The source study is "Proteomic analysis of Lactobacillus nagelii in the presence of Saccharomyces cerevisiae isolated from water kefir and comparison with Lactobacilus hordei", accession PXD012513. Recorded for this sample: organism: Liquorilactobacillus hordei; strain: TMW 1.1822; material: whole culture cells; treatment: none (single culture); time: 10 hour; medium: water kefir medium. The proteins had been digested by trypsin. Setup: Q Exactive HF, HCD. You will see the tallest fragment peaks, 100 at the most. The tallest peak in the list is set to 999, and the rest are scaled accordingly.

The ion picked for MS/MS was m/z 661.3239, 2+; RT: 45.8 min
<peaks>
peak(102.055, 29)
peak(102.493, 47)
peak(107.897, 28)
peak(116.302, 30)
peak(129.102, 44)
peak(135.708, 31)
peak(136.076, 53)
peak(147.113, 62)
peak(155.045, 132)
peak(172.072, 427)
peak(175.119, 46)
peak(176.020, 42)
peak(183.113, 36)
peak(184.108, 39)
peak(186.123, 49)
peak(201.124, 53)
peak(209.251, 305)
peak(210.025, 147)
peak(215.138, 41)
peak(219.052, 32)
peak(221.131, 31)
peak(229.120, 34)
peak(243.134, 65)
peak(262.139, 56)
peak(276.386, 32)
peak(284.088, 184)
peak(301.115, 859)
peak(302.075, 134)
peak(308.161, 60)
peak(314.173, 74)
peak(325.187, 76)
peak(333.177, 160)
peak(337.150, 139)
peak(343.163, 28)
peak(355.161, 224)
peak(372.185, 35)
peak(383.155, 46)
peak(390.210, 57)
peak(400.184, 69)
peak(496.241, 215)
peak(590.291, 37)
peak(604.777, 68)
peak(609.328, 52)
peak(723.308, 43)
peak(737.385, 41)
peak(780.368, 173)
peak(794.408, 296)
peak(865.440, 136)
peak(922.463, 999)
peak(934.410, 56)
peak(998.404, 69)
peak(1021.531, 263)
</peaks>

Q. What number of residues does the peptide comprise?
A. 13 amino acid residues.

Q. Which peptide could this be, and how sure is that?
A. GNEVGAGQIYADK
Conf.: 0.99
Also possible: none

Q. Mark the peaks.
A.
  102.055 immonium E
  129.102 y1-H2O
  136.076 immonium Y
  147.113 y1
  155.045 b2-NH3
  172.072 b2
  201.124 internal-EV-CO
  229.120 internal-EV
  262.139 y2
  284.088 b3-NH3
  301.115 b3
  333.177 y3
  343.163 internal-NEV
  372.185 a4
  383.155 b4-NH3
  400.184 b4
  496.241 y4
  609.328 y5
  737.385 y6
  794.408 y7
  865.440 y8
  922.463 y9
  1021.531 y10